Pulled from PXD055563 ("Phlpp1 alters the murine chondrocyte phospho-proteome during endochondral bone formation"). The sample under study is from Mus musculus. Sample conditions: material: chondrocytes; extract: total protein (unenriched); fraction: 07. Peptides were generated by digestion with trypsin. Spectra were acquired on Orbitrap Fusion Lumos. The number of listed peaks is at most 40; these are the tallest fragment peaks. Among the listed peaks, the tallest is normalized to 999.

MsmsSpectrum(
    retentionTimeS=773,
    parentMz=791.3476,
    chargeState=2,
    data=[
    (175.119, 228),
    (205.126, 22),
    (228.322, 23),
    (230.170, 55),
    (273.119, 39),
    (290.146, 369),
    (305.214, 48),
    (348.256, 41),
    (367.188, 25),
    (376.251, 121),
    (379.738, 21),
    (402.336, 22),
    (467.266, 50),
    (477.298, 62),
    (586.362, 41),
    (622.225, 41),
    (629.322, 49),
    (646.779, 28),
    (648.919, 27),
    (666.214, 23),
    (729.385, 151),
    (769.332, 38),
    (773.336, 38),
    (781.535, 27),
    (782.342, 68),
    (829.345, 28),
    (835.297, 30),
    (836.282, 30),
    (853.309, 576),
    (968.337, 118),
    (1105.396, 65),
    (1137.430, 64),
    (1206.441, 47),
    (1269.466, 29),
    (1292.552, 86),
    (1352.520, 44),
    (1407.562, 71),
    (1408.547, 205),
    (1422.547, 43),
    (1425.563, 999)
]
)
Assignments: 175.119 y1, 290.146 y2, 622.225 y5, 853.309 y8, 968.337 y9, 1105.396 y10, 1206.441 y11, 376.251 b1, 477.298 b2, 729.385 b4, 1292.552 b10, 646.779 b10 2+, 273.119 y2-NH3, 835.297 y8-H2O, 836.282 y8-NH3, 348.256 a1, 586.362 a3, 782.342 prec-H2O 2+, 305.214 whole tag
Sequences that fit:
1. (tmtpro)-ATHDGSSC(cam)GDDR | very high
Mods: a TMTpro tag on the N-terminus and carbamidomethylation on C8; Chemical formula: C54[13C]7H97N19[15N]2O26S; Monoisotopic mass: 1580.6810 Da; Precursor error: -0.2 ppm; Cleavages seen: 7 of 11; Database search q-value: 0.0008; Organism: Mus musculus